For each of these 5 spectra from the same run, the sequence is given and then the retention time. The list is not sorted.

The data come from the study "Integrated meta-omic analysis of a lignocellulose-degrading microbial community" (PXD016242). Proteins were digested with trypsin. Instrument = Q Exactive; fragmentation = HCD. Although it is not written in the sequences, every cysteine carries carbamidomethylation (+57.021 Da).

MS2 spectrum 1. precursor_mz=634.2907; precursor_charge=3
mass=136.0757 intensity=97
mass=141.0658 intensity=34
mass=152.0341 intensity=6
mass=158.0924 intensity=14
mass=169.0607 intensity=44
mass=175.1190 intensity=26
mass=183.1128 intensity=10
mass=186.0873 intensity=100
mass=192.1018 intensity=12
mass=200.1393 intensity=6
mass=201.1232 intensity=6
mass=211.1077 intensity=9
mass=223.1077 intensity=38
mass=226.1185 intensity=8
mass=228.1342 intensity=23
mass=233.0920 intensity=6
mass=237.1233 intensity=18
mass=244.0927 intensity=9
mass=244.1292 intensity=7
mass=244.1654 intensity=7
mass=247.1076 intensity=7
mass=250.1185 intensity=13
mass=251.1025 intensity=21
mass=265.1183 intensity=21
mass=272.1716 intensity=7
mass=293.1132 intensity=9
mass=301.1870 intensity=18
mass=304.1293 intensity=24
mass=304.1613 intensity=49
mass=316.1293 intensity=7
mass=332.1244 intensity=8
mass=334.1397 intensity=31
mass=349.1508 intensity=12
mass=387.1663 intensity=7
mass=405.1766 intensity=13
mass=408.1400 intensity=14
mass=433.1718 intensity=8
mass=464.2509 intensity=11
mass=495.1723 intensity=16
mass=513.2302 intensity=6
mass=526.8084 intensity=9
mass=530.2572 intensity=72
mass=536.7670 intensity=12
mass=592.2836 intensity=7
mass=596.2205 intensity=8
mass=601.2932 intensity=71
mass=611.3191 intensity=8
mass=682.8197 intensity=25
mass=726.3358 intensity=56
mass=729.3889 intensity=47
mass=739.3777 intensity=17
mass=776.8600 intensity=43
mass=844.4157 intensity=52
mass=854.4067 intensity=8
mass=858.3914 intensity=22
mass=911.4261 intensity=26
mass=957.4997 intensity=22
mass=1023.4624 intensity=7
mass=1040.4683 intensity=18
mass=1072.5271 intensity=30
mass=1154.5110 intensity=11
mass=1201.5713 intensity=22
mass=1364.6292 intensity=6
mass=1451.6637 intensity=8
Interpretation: ANYTSYEN(deam)IDKAPEER
Confidence in the match: 0.99
Matched peaks: 136.0757 is Y immonium; 158.0924 is a(2)+; 169.0607 is b(2)-NH3+; 175.1190 is y(1)+; 186.0873 is b(2)+; 200.1393 is KA internal; 223.1077 is SY-CO internal; 233.0920 is SY-H2O internal; 237.1233 is YT-CO internal; 244.1292 is DK internal; 247.1076 is YT-H2O internal; 251.1025 is SY internal; 265.1183 is YT internal; 293.1132 is YE internal; 304.1613 is y(2)+; 332.1244 is b(3)-NH3+; 349.1508 is b(3)+; 408.1400 is YEN(deam) internal; 433.1718 is b(4)-NH3+; 495.1723 is SYEN(deam) internal; 513.2302 is y(4)-NH3+; 530.2572 is y(4)+; 536.7670 is y(9)++; 592.2836 is y(10)-H2O++; 601.2932 is y(5)+; 682.8197 is y(11)++; 726.3358 is y(12)++; 729.3889 is y(6)+; 776.8600 is y(13)++; 844.4157 is y(7)+; 858.3914 is y(14)++; 957.4997 is y(8)+; 1072.5271 is y(9)+; 1201.5713 is y(10)+; 1364.6292 is y(11)+; 1451.6637 is y(12)+
RT: 22.2 min

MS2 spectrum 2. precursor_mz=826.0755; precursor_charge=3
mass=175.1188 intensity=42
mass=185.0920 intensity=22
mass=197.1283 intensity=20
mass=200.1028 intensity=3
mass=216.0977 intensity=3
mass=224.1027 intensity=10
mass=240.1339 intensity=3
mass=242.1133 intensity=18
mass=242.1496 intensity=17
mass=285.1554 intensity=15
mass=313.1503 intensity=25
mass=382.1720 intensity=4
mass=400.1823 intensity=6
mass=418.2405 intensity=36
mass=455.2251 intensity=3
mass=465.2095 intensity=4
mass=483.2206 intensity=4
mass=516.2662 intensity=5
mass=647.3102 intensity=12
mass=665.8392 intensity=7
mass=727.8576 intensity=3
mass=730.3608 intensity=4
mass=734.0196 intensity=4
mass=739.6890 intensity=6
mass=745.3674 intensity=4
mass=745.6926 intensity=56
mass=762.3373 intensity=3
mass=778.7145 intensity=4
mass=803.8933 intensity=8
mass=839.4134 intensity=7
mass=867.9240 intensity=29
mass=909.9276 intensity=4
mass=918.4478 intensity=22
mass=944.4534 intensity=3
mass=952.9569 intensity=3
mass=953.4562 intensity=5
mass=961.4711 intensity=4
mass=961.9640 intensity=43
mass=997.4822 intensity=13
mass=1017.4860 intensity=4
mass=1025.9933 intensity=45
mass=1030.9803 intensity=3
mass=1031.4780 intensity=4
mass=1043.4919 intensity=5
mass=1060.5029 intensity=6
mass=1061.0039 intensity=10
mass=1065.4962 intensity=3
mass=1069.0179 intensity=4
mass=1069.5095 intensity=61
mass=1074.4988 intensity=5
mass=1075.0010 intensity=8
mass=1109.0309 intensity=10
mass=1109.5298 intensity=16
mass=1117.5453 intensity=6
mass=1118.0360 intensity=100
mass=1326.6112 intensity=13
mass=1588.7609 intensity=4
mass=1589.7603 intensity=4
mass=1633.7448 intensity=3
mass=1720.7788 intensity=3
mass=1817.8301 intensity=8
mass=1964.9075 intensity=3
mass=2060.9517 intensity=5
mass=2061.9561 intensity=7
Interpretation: AAVPSGASTGAFEAVELRDNDKN(deam)R
Confidence in the match: 0.95
Matched peaks: 175.1188 is y(1)+; 185.0920 is PS internal; 197.1283 is VP internal; 216.0977 is SGA internal; 224.1027 is PSG-H2O internal; 242.1133 is PSG internal; 242.1496 is b(3)+; 313.1503 is PSGA internal; 400.1823 is PSGAS internal; 418.2405 is y(3)+; 516.2662 is y(8)++; 647.3102 is y(5)+; 665.8392 is y(11)++; 730.3608 is y(12)++; 745.6926 is y(21)+++; 762.3373 is y(6)+; 778.7145 is y(22)+++; 803.8933 is y(13)++; 839.4134 is y(14)++; 867.9240 is y(15)++; 909.9276 is y(16)-NH3++; 952.9569 is y(17)-H2O++; 953.4562 is y(17)-NH3++; 961.9640 is y(17)++; 997.4822 is y(18)++; 1025.9933 is y(19)++; 1060.5029 is y(20)-H2O++; 1061.0039 is y(20)-NH3++; 1069.5095 is y(20)++; 1109.0309 is y(21)-H2O++; 1109.5298 is y(21)-NH3++; 1118.0360 is y(21)++; 1588.7609 is y(13)-H2O+; 1589.7603 is y(13)-NH3+
RT: 27.4 min

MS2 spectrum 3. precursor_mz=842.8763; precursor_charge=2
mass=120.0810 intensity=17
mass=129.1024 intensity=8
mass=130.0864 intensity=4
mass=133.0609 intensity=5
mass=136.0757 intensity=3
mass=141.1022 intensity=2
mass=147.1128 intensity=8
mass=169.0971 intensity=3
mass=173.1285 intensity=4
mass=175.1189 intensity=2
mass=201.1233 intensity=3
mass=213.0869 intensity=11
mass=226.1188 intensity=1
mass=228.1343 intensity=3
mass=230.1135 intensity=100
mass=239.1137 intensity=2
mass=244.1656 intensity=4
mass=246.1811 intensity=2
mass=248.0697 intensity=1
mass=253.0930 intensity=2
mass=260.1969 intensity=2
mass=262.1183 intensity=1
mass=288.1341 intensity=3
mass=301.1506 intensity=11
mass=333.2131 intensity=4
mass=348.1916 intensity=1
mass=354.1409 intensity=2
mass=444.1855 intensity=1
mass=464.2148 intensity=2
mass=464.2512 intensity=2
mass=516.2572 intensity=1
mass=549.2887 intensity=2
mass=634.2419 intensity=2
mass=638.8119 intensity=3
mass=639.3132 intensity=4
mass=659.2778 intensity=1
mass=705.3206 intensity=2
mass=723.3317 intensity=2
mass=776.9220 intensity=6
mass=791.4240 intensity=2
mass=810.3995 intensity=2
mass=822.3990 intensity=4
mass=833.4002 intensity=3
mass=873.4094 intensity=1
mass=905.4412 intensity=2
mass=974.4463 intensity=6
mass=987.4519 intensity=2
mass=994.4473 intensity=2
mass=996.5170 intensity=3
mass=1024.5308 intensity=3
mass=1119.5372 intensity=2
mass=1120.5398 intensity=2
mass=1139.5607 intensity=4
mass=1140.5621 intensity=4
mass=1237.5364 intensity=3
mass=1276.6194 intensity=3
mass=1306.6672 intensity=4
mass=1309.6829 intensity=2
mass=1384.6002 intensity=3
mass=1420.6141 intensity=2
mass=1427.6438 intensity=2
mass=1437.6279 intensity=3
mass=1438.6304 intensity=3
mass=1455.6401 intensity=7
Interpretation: DKGYSTAVGDEGGFAPN
Confidence in the match: 0.99
Matched peaks: 120.0810 is F immonium; 133.0609 is y(1)+; 136.0757 is Y immonium; 141.1022 is AP-CO internal; 169.0971 is AP internal; 213.0869 is y(2)-NH3+; 226.1188 is b(2)-H2O+; 228.1343 is AVG internal; 230.1135 is y(2)+; 262.1183 is GGF internal; 301.1506 is b(3)+; 464.2148 is b(4)+; 705.3206 is b(7)-H2O+; 723.3317 is b(7)+; 822.3990 is b(8)+; 994.4473 is b(10)+; 1237.5364 is b(13)+; 1384.6002 is b(14)+; 1427.6438 is a(15)+; 1437.6279 is b(15)-H2O+; 1438.6304 is b(15)-H2O+ iso1; 1455.6401 is b(15)+
RT: 28.6 min

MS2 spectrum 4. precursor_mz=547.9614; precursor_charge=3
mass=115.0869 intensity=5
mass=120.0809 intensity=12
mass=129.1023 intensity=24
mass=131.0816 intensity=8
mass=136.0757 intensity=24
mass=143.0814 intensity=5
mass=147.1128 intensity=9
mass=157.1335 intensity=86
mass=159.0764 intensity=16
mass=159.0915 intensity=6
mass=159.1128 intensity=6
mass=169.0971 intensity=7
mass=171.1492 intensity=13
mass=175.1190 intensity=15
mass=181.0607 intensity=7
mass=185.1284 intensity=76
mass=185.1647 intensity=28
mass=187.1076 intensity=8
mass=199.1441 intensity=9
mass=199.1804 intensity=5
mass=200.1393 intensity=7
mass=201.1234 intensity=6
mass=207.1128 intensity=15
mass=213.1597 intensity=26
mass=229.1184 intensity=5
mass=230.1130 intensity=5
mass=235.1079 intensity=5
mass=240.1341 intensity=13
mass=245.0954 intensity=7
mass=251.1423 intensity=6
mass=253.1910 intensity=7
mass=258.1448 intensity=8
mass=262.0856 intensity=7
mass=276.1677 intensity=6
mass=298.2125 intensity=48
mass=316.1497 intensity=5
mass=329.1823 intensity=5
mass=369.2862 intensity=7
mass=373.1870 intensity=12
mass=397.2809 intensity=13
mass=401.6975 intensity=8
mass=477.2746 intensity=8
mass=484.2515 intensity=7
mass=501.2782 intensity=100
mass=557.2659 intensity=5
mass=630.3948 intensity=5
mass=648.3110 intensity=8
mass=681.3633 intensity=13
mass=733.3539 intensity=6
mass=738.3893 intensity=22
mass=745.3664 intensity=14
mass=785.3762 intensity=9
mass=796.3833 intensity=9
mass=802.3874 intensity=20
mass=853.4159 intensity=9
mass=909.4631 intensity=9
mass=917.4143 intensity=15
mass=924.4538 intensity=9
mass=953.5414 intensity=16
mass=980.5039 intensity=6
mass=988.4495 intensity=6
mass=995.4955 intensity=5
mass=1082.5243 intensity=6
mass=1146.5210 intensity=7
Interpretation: AILVVSAADGPM(ox)PQTR
Confidence in the match: 0.99
Matched peaks: 115.0869 is AA-CO internal; 131.0816 is SA-CO internal; 143.0814 is AA internal; 157.1335 is a(2)+; 159.0764 is SA internal; 159.1128 is VS-CO internal; 169.0971 is VS-H2O internal; 171.1492 is VV-CO internal; 175.1190 is y(1)+; 185.1284 is b(2)+; 185.1647 is LV-CO internal; 187.1076 is VS internal; 199.1441 is VV internal; 213.1597 is LV internal; 230.1130 is QT internal; 240.1341 is VSA-H2O internal; 245.0954 is PM(ox) internal; 251.1423 is y(4)++; 258.1448 is VSA internal; 276.1677 is y(2)+; 298.2125 is b(3)+; 316.1497 is y(5)-NH3++; 329.1823 is VSAA internal; 369.2862 is a(4)+; 373.1870 is y(6)++; 397.2809 is b(4)+; 401.6975 is y(7)++; 484.2515 is y(4)-NH3+; 501.2782 is y(4)+; 648.3110 is y(5)+; 681.3633 is y(6)-CH4SO+; 738.3893 is y(7)-CH4SO+; 745.3664 is y(6)+; 802.3874 is y(7)+; 853.4159 is y(8)-CH4SO+; 917.4143 is y(8)+; 924.4538 is y(9)-CH4SO+; 988.4495 is y(9)+; 995.4955 is y(10)-CH4SO+; 1082.5243 is y(11)-CH4SO+; 1146.5210 is y(11)+
RT: 31.7 min

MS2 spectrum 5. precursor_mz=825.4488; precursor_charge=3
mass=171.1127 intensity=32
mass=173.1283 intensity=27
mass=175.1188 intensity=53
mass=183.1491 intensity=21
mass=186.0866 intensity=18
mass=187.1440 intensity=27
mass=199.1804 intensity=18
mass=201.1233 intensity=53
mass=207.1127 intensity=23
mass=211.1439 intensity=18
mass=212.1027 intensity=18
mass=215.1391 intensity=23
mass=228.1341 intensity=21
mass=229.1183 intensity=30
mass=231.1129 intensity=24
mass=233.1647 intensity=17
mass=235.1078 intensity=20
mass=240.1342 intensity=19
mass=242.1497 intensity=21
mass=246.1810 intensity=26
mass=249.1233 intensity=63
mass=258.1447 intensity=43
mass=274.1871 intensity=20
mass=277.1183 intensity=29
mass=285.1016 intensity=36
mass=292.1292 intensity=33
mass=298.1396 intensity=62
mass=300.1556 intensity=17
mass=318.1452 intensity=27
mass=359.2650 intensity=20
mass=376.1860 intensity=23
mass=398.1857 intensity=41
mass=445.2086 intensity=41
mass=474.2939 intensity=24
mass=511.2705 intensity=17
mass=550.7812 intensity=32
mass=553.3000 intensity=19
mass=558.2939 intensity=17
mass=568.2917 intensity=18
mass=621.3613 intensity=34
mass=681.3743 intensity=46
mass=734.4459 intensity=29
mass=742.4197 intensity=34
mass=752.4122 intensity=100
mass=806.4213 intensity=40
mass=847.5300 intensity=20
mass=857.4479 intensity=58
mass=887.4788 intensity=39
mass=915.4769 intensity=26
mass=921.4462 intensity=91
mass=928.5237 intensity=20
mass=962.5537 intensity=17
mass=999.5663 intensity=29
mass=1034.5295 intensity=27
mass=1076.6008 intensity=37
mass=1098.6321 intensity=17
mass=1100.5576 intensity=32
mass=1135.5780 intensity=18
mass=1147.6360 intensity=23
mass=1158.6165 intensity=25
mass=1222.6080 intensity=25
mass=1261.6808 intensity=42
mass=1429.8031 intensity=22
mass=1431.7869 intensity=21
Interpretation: M(ox)HLLGLAYQGLNANN(deam)LLFDLVK
Confidence in the match: 0.90
Other contenders: MH(ox)LLGLAYQGLNANN(deam)LLFDLVK 0.05
The doubt is over which residue is modified.
Matched peaks for the leading candidate: 242.1497 is GLA internal; 246.1810 is y(2)+; 285.1016 is b(2)+; 359.2650 is y(3)+; 376.1860 is LFD internal; 398.1857 is b(3)+; 474.2939 is y(4)+; 511.2705 is b(4)+; 550.7812 is b(10)++; 568.2917 is b(5)+; 621.3613 is y(5)+; 681.3743 is b(6)+; 734.4459 is y(6)+; 752.4122 is b(7)+; 847.5300 is y(7)+; 887.4788 is a(8)+; 915.4769 is b(8)+; 962.5537 is y(8)+; 1076.6008 is y(9)+; 1100.5576 is b(10)+; 1147.6360 is y(10)+; 1261.6808 is y(11)+; 1431.7869 is y(13)+
RT: 64.4 min